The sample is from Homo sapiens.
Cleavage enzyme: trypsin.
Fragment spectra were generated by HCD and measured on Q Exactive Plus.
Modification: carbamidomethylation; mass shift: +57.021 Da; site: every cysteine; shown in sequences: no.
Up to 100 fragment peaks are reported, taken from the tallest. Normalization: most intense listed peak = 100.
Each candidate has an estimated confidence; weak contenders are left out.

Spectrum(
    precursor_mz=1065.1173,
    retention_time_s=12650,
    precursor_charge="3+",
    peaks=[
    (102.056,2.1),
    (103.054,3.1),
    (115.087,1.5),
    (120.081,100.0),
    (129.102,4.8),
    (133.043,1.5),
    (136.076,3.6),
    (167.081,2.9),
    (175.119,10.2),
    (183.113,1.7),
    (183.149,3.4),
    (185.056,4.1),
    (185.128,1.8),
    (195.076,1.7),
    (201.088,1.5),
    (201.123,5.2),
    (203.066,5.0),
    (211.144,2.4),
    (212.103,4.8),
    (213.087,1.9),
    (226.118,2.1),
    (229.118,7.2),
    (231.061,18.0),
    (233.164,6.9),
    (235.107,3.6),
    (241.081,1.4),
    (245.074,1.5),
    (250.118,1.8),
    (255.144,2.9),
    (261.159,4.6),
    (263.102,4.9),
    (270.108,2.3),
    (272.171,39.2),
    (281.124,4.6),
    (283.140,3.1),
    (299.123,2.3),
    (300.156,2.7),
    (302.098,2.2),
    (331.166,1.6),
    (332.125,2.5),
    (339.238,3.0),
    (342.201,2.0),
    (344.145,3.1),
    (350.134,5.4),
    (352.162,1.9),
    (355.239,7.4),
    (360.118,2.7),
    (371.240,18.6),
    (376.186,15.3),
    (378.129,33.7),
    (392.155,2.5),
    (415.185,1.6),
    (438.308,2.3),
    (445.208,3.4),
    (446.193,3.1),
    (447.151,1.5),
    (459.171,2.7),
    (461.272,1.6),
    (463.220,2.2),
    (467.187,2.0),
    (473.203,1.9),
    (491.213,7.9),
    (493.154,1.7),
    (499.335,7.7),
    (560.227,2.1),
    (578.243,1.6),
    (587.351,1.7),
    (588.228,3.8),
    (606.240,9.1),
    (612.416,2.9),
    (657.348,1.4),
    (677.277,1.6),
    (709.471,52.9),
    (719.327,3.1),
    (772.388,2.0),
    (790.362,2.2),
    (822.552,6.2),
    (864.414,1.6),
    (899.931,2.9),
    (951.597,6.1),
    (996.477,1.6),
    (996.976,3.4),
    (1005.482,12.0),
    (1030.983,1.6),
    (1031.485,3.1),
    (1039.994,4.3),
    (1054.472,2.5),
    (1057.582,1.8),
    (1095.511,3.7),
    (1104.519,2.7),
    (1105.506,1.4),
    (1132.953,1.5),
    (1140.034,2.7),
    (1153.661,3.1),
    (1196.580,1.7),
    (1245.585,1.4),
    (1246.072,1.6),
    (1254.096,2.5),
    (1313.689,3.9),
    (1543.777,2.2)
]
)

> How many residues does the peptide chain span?
27 residues in total.

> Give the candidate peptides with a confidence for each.
1) DDFLDLAES(+79.97)PNAS(+79.97)DTECSDEIPLKVPR: secure

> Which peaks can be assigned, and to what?
120.081 imm(F) | 709.471 y(6) | 272.171 y(2) | 378.129 b(3) | 371.240 y(3) | 231.061 b(2) | 376.186 int DFL | 1005.482 y(18)-H3PO4++ | 175.119 y(1) | 606.240 b(5) | 491.213 b(4) | 499.335 y(4) | 355.239 y(6)++ | 229.118 int LD | 233.164 int FL-CO | 822.552 y(7) | 951.597 y(8) | 350.134 a(3) | 201.123 int LD-CO | 203.066 a(2) | 263.102 int DF | 212.103 int PN | 261.159 int FL | 1313.689 y(11) | 588.228 b(5)-H2O | 235.107 int DF-CO | 183.149 int IP-CO | 1153.661 y(10) | 283.140 int PNA | 719.327 b(6) | 339.238 int PLK | 612.416 y(5) | 899.931 y(16)-H3PO4++ | 255.144 y(2)-NH3 | 300.156 int DLA | 360.118 b(3)-H2O | 1054.472 y(18)++ | 211.144 int IP | 438.308 int PLKV | 1543.777 y(13) | 463.220 a(4) | 790.362 b(7) | 102.056 imm(E) | 342.201 int LDL | 772.388 y(13)++ | 473.203 b(4)-H2O | 185.128 int LA | 578.243 a(5) | 864.414 y(15)-H3PO4++ | 133.043 imm(C(cam)) | 201.088 int AE | 657.348 y(11)++

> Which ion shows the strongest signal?
The ion observed at m/z 120.081 is imm(F). It represents the immonium ion of phenylalanine.

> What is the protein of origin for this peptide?
GRAM domain-containing protein 4 (GRAMD4, Q6IC98), residues 16 to 42.

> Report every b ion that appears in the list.
b2, b3, b4, b5, b6 and b7.

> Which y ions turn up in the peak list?
y1, y2, y3, y4, y5, y6, y7, y8, y10, y11, y13 and y18.